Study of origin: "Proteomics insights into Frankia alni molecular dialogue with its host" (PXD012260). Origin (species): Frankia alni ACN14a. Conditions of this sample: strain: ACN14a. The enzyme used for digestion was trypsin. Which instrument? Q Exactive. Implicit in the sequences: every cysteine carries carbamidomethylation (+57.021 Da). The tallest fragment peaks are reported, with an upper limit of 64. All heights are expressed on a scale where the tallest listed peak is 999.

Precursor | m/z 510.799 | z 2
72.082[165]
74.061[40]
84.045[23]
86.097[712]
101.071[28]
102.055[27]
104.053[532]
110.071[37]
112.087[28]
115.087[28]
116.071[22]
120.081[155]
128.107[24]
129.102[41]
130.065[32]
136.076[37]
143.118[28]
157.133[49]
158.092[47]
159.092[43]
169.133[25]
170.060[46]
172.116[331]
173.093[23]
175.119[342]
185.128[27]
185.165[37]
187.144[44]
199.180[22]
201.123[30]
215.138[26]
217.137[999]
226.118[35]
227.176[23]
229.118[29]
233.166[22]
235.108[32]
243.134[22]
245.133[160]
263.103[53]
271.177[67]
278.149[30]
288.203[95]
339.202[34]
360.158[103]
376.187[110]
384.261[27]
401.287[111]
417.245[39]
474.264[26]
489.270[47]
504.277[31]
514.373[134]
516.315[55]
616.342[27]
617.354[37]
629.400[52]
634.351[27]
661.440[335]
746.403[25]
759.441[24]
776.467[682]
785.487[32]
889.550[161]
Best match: MLDFLLLR 99%
PTMs: none; Theoretical neutral mass: 1019.5838 Da; Intensity explained: 75%; Bonds covered: 7 of 7; Source protein: Helicase (FRAAL6330, Q0RC74); Taxon: Frankia alni; Measured neutral mass: 1019.583 Da; Residues whose order the peaks leave open: none
Marked peaks: a2 (217.137), imm L/I (86.097), y6 (776.467), imm M (104.053), y1 (175.119), y5 (661.440), y7 (889.550), b2 (245.133), imm F (120.081), y4 (514.373), y3 (401.287), internal LDF (376.187), b3 (360.158), y2 (288.203), y2-17 (271.177), internal DF (263.103), y1-17 (158.092), internal LDFL (489.270), internal DF-28 (235.108), internal LD-28 (201.123), internal LD (229.118), imm R-17 (112.087), y3-17 (384.261), y6-17 (759.441), internal LL (227.176), internal LL-28 (199.180)